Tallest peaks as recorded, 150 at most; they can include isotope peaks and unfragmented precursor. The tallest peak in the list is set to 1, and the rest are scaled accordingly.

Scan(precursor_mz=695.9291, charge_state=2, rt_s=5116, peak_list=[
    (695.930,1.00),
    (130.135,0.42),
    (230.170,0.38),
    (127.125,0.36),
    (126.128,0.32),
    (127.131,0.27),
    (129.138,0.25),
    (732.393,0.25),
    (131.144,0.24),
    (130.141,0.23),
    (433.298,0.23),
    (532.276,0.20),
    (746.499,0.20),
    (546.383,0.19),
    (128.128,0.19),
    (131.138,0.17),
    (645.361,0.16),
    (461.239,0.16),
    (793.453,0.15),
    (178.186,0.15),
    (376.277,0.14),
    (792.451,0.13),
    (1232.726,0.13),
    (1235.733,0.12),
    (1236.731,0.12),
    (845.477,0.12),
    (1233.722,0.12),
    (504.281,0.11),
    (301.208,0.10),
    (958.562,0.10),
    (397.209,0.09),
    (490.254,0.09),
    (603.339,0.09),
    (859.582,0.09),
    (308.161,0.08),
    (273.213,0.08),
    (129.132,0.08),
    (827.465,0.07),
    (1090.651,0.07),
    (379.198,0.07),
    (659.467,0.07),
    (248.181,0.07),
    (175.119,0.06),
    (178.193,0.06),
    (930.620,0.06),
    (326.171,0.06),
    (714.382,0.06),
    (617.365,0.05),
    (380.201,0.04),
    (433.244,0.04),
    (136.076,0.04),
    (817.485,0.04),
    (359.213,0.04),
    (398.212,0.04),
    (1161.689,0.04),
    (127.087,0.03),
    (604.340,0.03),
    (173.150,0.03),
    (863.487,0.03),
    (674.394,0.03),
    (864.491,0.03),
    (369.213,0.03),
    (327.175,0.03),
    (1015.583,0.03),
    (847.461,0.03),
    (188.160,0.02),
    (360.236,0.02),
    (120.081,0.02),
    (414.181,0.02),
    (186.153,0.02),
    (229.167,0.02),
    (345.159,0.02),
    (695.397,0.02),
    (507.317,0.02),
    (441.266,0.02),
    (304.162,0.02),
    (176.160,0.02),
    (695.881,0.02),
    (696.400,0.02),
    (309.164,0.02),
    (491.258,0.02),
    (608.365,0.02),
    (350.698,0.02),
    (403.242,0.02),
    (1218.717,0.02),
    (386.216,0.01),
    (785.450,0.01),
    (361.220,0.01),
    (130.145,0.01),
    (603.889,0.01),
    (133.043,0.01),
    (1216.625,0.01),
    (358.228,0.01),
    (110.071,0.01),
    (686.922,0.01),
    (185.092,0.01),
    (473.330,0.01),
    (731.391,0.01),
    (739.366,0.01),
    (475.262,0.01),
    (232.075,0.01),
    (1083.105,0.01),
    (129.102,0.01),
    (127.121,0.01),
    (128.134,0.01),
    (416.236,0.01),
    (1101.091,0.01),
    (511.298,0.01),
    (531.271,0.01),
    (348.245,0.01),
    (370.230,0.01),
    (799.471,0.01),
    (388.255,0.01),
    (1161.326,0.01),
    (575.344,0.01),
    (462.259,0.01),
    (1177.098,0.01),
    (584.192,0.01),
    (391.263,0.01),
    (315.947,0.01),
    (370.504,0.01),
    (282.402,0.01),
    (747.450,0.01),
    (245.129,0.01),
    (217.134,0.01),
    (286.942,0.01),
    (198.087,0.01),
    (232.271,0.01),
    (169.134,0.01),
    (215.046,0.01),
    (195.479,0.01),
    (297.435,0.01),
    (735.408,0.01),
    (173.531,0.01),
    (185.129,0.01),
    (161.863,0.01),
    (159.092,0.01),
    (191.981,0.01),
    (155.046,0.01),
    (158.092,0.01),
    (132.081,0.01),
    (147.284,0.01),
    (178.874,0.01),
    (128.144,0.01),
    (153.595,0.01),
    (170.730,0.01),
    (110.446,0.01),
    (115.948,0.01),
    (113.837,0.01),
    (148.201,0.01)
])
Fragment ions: 126.13 [reporter], 127.12 [reporter], 127.13 [reporter], 127.13 [reporter], 128.13 [reporter], 128.13 [reporter], 129.13 [reporter], 129.14 [reporter], 130.14 [reporter], 130.14 [reporter], 130.15 [reporter], 131.14 [reporter], 131.14 [reporter], 133.04 [Imm-C(cam)], 185.13 [AI internal], 230.17 [cleaved tag], 232.08 [C[Carbamidomethyl]A internal], 273.21 [a1], 301.21 [b1], 345.16 [C[Carbamidomethyl]AI internal], 376.28 [y1], 433.24 [a2], 433.30 [y2], 461.24 [b2], 504.28 [a3], 532.28 [b3], 546.38 [y3], 617.37 [a4], 645.36 [b4], 659.47 [y4], 686.92 [precursor-H2O^2], 695.93 [precursor^2], 714.38 [b5-H2O], 732.39 [b5], 746.50 [y5], 817.49 [a6], 827.47 [b6-H2O], 845.48 [b6], 859.58 [y6], 930.62 [y7], 958.56 [b7], 1015.58 [b8], 1090.65 [y8]
Putative peptide: [TMT6plex]-AC[Carbamidomethyl]AISILGK[TMT6plex]
How sure: almost certain
Mods: a TMT 6/10/11-plex tag on the N-terminus, carbamidomethylation on C2 and a TMT 6/10/11-plex tag on K9
Molecular formula: C56[13C]8H113N13[15N]2O16S
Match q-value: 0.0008
Protein: L-lactate dehydrogenase B chain (LDHB, P07195)
Precursor neutral mass: 1389.844 Da
Specificity: one end was not made by the enzyme
Residues the ladder does not order: none

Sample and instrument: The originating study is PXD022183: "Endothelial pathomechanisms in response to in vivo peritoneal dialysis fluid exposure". In terms of species, the sample is from Homo sapiens. Digestion protease: trypsin. Setup: Q Exactive, HCD.